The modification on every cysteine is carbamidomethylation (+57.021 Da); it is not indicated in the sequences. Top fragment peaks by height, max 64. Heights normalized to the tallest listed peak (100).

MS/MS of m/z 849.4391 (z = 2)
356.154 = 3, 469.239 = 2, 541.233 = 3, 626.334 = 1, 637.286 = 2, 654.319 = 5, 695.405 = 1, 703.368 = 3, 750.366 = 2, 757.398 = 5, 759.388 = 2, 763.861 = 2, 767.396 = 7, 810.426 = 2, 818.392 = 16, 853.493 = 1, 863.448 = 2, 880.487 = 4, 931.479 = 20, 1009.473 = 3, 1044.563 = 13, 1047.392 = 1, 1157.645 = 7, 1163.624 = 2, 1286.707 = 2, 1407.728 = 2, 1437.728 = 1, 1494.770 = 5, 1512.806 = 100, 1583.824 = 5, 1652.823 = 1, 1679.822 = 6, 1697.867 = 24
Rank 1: NAPEELLLDENEIAK (prob. 99%)
Calculated mass: 1696.8519 Da; Matched intensity: 87%; Cleavages seen: 8 of 14; Order not shown by the fragments: P3-E4, E10-K15
Peaks accounted for: b5 541.233 | b6-NH3 637.286 | b6 654.319 | internal PEELLL 695.405 | y6 703.368 | b7-NH3 750.366 | b7 767.396 | y7 818.392 | b8-NH3 863.448 | b8 880.487 | y8 931.479 | y9 1044.563 | y10 1157.645 | y11 1286.707 | y13-H2O 1494.770 | y13 1512.806 | y14 1583.824 | precursor 1697.867

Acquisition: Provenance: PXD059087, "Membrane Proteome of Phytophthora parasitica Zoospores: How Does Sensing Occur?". The sample analysed here came from Phytophthora nicotianae. The study asks which membrane proteins of Phytophthora parasitica zoospores could mediate environmental sensing, and whether they are polarized between flagella and cell body. Flagella and cell bodies were separated by vortexing, enriched for membrane proteins, gel-fractionated into bands and analysed by label-free LC-MS/MS in four biological replicates per fraction. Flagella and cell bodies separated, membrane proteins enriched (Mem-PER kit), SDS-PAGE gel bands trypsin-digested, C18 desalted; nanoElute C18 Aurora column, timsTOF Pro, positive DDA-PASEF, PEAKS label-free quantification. Sample details: material: zoospore flagella membrane fraction; time: zoospore stage; medium: V8 liquid medium, then 2% water agar for 7 days, zoospores released in water; extract: membrane-enriched (Mem-PER), SDS-PAGE gel band in-gel tryptic digest. The protease here was trypsin. Measured on timsTOF Pro.